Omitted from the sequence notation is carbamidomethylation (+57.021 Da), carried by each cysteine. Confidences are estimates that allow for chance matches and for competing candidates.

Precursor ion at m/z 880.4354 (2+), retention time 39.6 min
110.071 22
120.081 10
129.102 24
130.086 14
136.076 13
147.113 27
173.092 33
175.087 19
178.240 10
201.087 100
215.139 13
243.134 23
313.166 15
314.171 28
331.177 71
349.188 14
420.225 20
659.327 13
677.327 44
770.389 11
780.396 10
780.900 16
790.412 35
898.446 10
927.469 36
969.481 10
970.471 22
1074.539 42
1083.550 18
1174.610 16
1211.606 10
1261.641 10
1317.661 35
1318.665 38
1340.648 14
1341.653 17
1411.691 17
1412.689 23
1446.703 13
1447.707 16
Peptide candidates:
1) AELEGSVFHLGAEAW(+15.99)K [fairly confident]
Theoretical neutral mass: 1758.8577 Da; Intensity explained: 88%; Bonds covered: 11 of 15; From protein: Triosephosphate isomerase (tpiA, A0A2M8TS90); Position in protein: 599-614; Stretches of unproven order: A1-E2, G5-V7, G11-A12
Identified fragments:
110.071 22 immonium H
120.081 10 immonium F
129.102 24 y1-H2O
130.086 14 y1-NH3
136.076 13 ?
147.113 27 y1
173.092 33 a2
175.087 19 ?
178.240 10 ?
201.087 100 b2
215.139 13 internal EL-CO
243.134 23 internal EL
313.166 15 ?
314.171 28 b3
331.177 71 y2-H2O
349.188 14 y2
420.225 20 y3
659.327 13 y12^2
677.327 44 y6
770.389 11 ?
780.396 10 y14^2
780.900 16 y14^2+i
790.412 35 y7
898.446 10 ?
927.469 36 y8
969.481 10 ?
970.471 22 b9
1074.539 42 y9
1083.550 18 b10
1174.610 16 ?
1211.606 10 b12
1261.641 10 ?
1317.661 35 y12
1318.665 38 y12+i
1340.648 14 b13
1341.653 17 b13+i
1411.691 17 b14
1412.689 23 b14+i
1446.703 13 y13
1447.707 16 y13+i

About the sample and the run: The sample was sourced from Prevotella intermedia ATCC 25611 = DSM 20706. Sample conditions: strain: ATCC 25611. Digest: trypsin. MS instrument: Orbitrap Fusion Lumos | fragmentation: HCD.